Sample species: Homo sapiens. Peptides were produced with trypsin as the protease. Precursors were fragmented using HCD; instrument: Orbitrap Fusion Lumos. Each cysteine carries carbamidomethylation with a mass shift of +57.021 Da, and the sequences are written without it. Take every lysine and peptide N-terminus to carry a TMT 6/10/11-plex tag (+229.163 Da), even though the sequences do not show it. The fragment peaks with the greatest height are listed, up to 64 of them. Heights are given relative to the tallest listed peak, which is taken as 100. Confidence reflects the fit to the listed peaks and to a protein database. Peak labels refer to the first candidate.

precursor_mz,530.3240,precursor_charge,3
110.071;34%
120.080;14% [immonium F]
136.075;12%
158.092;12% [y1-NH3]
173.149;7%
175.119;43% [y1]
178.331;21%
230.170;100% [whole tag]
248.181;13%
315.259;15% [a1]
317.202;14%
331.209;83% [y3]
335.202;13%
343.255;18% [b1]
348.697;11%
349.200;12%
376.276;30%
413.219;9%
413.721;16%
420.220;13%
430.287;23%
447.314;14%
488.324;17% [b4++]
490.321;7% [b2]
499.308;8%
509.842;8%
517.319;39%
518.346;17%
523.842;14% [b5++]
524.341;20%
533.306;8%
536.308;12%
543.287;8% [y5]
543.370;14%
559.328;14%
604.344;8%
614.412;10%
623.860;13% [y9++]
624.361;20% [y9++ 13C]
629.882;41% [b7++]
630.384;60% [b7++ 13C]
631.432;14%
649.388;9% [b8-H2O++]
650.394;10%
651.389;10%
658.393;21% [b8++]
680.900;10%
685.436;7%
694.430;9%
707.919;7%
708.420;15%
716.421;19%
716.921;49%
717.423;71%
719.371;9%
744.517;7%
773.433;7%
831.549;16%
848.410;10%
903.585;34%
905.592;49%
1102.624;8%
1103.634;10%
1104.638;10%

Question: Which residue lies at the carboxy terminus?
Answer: R, arginine.

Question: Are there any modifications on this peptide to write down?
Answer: No, nothing to report.

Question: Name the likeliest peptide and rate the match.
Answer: IFQKAPDGVR (99%)

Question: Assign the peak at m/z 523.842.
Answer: It is b5++ at m/z 523.842: the first 5 residues (IFQKA), charge 2+.

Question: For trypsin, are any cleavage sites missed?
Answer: Uncut after K4; total 1.

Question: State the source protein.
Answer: Pre-mRNA-splicing factor ATP-dependent RNA helicase PRP16 (DHX38, Q92620), residues 790 to 799.